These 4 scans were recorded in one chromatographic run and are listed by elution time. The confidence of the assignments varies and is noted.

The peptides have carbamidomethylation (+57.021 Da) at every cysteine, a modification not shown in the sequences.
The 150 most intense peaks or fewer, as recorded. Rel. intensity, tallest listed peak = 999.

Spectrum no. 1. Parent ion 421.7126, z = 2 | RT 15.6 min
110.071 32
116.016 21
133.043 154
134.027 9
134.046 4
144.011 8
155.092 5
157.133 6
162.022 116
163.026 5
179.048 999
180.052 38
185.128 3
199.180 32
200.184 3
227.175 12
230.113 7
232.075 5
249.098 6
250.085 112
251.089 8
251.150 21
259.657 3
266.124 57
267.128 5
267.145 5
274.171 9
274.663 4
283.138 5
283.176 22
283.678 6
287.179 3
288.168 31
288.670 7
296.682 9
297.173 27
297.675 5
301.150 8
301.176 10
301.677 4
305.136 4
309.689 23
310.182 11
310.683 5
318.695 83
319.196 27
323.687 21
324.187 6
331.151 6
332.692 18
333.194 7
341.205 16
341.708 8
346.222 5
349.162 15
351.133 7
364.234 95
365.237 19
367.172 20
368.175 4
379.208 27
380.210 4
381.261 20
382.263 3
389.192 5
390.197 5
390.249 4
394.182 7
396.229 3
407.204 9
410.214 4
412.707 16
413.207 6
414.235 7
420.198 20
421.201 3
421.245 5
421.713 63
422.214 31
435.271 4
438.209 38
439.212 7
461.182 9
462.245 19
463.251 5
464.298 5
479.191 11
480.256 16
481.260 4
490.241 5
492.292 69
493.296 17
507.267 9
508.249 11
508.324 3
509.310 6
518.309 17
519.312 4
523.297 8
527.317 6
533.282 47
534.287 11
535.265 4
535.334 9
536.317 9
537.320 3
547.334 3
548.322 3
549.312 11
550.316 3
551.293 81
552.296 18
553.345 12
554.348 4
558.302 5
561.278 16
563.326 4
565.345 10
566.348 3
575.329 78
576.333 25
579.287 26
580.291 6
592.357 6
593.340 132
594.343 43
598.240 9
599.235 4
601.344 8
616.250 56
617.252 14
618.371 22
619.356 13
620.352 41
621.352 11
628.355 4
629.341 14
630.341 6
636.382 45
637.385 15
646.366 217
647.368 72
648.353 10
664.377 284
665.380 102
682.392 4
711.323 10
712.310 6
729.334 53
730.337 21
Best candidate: ILHQTAC
Probability: 99%
Competing matches: n/a
Elemental formula: C35H59N11O11S
Precursor mass error: -1.2 ppm
Backbone bonds with an ion: 6 of 6
Peaks accounted for: 179.048 y1; 250.085 y2; 351.133 y3; 479.191 y4; 616.250 y5; 729.334 y6; 227.175 b2; 364.234 b3; 492.292 b4; 593.340 b5; 297.173 b5^2+; 664.377 b6; 332.692 b6^2+; 232.075 y2-H2O; 461.182 y4-H2O; 598.240 y5-H2O; 711.323 y6-H2O; 712.310 y6-NH3; 346.222 b3-H2O; 575.329 b5-H2O; 288.168 b5-H2O^2+; 646.366 b6-H2O; 323.687 b6-H2O^2+; 199.180 a2; 464.298 a4; 565.345 a5; 636.382 a6; 412.707 precursor-H2O^2+; 421.713 precursor^2+; 230.113 internal-QT; 251.150 internal-LH; 266.124 internal-HQ; 283.138 internal-QTA-H2O; 301.150 internal-QTA; 349.162 internal-HQT-H2O; 367.172 internal-HQT; 379.208 internal-LHQ; 438.209 internal-HQTA; 480.256 internal-LHQT; 110.071 immonium H; 133.043 immonium C(cam); 134.046 immonium C(cam) iso1; 180.052 y1 iso1; 200.184 a2 iso1; 251.089 y2 iso1; 267.128 internal-HQ iso1; 288.670 b5-H2O^2+ iso1; 297.675 b5^2+ iso1; 324.187 b6-H2O^2+ iso1; 333.194 b6^2+ iso1; 365.237 b3 iso1; 368.175 internal-HQT iso1; 380.210 internal-LHQ iso1; 413.207 precursor-H2O^2+ iso1; 422.214 precursor^2+ iso1; 439.212 internal-HQTA iso1; 481.260 internal-LHQT iso1; 493.296 b4 iso1; 566.348 a5 iso1; 576.333 b5-H2O iso1; 594.343 b5 iso1; 617.252 y5 iso1; 637.385 a6 iso1; 647.368 b6-H2O iso1; 665.380 b6 iso1; 730.337 y6 iso1

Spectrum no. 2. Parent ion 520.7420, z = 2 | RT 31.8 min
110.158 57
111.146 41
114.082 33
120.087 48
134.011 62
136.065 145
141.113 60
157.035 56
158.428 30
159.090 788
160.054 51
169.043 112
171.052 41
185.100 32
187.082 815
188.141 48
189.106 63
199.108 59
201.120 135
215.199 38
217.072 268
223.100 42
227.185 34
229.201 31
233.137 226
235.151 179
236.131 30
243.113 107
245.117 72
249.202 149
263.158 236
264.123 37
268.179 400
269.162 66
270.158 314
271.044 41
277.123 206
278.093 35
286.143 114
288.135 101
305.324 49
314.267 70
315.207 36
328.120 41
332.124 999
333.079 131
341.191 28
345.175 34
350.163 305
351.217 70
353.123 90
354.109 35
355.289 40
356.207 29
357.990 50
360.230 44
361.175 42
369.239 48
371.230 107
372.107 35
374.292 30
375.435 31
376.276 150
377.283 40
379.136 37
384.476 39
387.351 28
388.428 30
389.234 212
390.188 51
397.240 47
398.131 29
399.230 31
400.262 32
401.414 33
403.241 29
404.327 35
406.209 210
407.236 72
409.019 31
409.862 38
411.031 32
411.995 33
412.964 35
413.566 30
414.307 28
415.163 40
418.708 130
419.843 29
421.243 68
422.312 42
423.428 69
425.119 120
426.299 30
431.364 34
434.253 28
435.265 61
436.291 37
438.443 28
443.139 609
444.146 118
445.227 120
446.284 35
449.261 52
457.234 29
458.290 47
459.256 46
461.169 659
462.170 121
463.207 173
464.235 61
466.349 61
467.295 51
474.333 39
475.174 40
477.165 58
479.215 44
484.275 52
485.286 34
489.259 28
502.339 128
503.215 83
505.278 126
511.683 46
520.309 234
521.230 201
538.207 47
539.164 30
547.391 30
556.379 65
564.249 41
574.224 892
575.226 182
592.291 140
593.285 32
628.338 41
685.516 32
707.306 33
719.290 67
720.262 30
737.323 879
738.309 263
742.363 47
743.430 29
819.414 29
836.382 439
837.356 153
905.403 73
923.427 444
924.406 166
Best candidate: VSVYLEDTD
Probability: 60%
Competing matches: n/a
Peaks accounted for: 574.224 y5-H2O; 836.382 y7-H2O; 575.226 y5-H2O iso1

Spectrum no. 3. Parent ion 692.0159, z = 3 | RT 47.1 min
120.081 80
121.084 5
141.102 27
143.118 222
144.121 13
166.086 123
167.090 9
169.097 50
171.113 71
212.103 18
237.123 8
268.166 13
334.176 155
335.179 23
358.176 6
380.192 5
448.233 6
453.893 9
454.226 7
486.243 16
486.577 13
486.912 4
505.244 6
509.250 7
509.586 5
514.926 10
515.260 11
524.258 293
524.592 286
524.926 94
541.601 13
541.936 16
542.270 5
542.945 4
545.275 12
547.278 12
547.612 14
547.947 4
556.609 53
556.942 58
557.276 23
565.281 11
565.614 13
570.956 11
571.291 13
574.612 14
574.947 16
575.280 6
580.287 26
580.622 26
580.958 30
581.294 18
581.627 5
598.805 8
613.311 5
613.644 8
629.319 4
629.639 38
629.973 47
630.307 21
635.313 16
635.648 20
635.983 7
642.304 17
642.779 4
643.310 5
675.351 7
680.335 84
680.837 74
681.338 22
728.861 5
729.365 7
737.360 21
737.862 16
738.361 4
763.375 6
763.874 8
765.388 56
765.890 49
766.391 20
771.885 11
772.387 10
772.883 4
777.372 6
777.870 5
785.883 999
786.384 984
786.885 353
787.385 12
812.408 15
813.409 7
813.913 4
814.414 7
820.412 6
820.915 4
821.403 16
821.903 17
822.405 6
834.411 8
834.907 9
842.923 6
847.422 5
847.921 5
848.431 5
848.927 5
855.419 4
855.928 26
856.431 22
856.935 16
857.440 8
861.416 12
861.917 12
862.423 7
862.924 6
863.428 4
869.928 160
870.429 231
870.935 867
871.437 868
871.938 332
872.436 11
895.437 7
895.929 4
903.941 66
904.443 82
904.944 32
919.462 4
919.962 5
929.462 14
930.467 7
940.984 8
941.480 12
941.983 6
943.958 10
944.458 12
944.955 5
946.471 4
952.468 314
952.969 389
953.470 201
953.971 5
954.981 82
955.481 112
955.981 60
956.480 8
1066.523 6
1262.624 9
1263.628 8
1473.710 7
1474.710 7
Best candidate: GLPPYFHPRPGFYPNPAF
Probability: 90%
Competing matches: n/a
Elemental formula: C104H136N24O22
Precursor mass error: -0.1 ppm
Backbone bonds with an ion: 8 of 17
Peaks accounted for: 166.086 y1; 237.123 y2; 334.176 y3; 545.275 y5; 1262.624 y11; 903.941 y15^2+; 952.468 y16^2+; 635.313 y16^3+; 171.113 b2; 268.166 b3; 675.351 b6; 812.408 b7; 765.388 b13^2+; 870.935 b15^2+; 919.462 b16^2+; 954.981 b17^2+; 943.958 y16-NH3^2+; 946.471 b17-NH3^2+; 143.118 a2; 141.102 internal-PA-CO; 169.097 internal-PA; 212.103 internal-PN; 358.176 internal-PPY; 380.192 internal-PNPA; 505.244 internal-PPYF; 642.304 internal-PPYFH; 120.081 immonium F; 121.084 immonium F iso1; 144.121 a2 iso1; 167.090 y1 iso1; 335.179 y3 iso1; 635.648 y16^3+ iso1; 635.983 y16^3+ iso2; 643.310 internal-PPYFH iso1; 765.890 b13^2+ iso1; 766.391 b13^2+ iso2; 813.409 b7 iso1; 814.414 b7 iso2; 871.437 b15^2+ iso1; 871.938 b15^2+ iso2; 872.436 b15^2+ iso3; 904.443 y15^2+ iso1; 904.944 y15^2+ iso2; 919.962 b16^2+ iso1; 944.458 y16-NH3^2+ iso1; 944.955 y16-NH3^2+ iso2; 952.969 y16^2+ iso1; 953.470 y16^2+ iso2; 953.971 y16^2+ iso3; 955.481 b17^2+ iso1; 955.981 b17^2+ iso2; 956.480 b17^2+ iso3; 1263.628 y11 iso1

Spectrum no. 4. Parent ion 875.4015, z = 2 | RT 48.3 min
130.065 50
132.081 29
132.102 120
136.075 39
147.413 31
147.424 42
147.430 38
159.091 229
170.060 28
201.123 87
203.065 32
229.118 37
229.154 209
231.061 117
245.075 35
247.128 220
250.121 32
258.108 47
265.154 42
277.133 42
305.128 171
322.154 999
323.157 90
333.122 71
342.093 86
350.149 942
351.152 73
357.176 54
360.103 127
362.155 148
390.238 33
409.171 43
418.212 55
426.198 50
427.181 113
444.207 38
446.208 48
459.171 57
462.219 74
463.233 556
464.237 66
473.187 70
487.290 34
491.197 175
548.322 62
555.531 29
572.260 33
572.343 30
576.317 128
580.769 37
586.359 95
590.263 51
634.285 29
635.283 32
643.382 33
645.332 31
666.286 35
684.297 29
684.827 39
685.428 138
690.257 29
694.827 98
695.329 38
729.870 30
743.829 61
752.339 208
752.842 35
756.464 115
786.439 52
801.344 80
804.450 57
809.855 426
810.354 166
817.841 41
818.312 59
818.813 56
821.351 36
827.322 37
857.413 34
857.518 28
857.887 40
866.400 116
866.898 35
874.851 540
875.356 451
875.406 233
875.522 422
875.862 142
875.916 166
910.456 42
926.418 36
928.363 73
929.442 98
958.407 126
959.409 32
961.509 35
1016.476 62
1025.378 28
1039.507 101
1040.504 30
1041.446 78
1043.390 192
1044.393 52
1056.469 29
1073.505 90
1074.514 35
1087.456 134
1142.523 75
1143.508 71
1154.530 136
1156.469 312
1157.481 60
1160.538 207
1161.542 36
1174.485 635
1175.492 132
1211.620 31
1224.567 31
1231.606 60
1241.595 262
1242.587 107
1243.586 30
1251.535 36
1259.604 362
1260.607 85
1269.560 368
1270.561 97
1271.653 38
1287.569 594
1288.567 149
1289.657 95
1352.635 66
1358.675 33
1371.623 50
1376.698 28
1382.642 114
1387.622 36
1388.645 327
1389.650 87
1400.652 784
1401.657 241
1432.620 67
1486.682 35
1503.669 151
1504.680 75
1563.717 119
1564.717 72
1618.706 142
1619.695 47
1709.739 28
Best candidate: WYLLSEHSGSVEDDI
Probability: 99%
Competing matches: n/a
Elemental formula: C78H112N18O28
Precursor mass error: -0.5 ppm
Backbone bonds with an ion: 14 of 14
Peaks accounted for: 132.102 y1; 247.128 y2; 362.155 y3; 491.197 y4; 590.263 y5; 821.351 y8; 958.407 y9; 1087.456 y10; 1174.485 y11; 1287.569 y12; 1400.652 y13; 1563.717 y14; 350.149 b2; 463.233 b3; 576.317 b4; 929.442 b7; 1016.476 b8; 1073.505 b9; 1160.538 b10; 580.769 b10^2+; 1259.604 b11; 1388.645 b12; 694.827 b12^2+; 1503.669 b13; 752.339 b13^2+; 1618.706 b14; 809.855 b14^2+; 229.118 y2-H2O; 473.187 y4-H2O; 572.260 y5-H2O; 1156.469 y11-H2O; 1269.560 y12-H2O; 635.283 y12-H2O^2+; 1382.642 y13-H2O; 645.332 b5-H2O; 1142.523 b10-H2O; 1241.595 b11-H2O; 322.154 a2; 548.322 a4; 1231.606 a11; 866.400 precursor-H2O^2+; 875.406 precursor^2+; 201.123 internal-LS; 203.065 internal-DD-CO; 231.061 internal-DD; 245.075 internal-ED; 342.093 internal-EDD-H2O; 360.103 internal-EDD; 390.238 internal-YLL; 459.171 internal-VEDD; 136.075 immonium Y; 159.091 immonium W; 323.157 a2 iso1; 351.152 b2 iso1; 464.237 b3 iso1; 695.329 b12^2+ iso1; 752.842 b13^2+ iso1; 810.354 b14^2+ iso1; 866.898 precursor-H2O^2+ iso1; 875.916 precursor^2+ iso1; 959.409 y9 iso1; 1074.514 b9 iso1; 1157.481 y11-H2O iso1; 1161.542 b10 iso1; 1175.492 y11 iso1; 1260.607 b11 iso1; 1270.561 y12-H2O iso1; 1288.567 y12 iso1; 1389.650 b12 iso1; 1401.657 y13 iso1; 1504.680 b13 iso1; 1564.717 y14 iso1

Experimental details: Recorded for this sample: run type: standard. Spectra were acquired by HCD fragmentation. The peptides are synthetic standards.